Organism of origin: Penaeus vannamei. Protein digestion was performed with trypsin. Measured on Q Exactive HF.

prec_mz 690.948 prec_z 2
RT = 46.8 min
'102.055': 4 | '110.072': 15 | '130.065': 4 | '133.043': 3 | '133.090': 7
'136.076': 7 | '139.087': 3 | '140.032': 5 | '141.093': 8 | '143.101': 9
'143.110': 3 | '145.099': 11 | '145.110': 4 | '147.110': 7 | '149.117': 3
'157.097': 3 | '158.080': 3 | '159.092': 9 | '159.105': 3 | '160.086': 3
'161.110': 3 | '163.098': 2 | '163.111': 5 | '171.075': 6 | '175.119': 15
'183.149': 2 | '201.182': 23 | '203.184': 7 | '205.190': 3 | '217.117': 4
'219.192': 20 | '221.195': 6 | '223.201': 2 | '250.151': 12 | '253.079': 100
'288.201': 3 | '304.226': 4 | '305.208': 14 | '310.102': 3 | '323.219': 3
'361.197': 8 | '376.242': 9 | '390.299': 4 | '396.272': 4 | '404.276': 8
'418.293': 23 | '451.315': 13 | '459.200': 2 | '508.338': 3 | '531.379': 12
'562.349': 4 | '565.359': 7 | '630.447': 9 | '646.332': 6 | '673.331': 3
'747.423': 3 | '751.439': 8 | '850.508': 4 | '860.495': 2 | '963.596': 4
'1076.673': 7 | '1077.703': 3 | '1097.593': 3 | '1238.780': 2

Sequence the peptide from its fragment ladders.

The precursor at m/z 690.948, charge 2+, has a neutral mass of 1379.881 Da.

y ions read from the C-terminal end; the starting point is water plus a proton (19.018):
y1 451.315: +432.297 = K(+304.21)
y2 508.338: +57.023 = G
y3 565.359: +57.021 = G
y4 751.439: +186.080 = W
y5 850.508: +99.069 = V
y6 963.596: +113.088 = L/I
From the final y ion to the full peptide (MH+): 417.29 = L/I with the terminal +304.21

b ions: N-terminus first, starting mass one proton (1.007):
b1 418.293: +417.286 = L/I with the terminal +304.21
b2 531.379: +113.086 = L/I
b3 630.447: +99.068 = V

The matched sequence, [iTRAQ8plex]-LLVWGGK[iTRAQ8plex], has a theoretical mass of 1379.875 Da. Note that the steps do not separate L from I.

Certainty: confident, 99%
Fragment assignments: {"b1": 418.293, "y1": 451.315, "b2": 531.379, "imm W": 159.092, "b3": 630.447, "y4": 751.439, "y3": 565.359, "y5": 850.508, "a1": 390.299, "y6": 963.596, "y2": 508.338}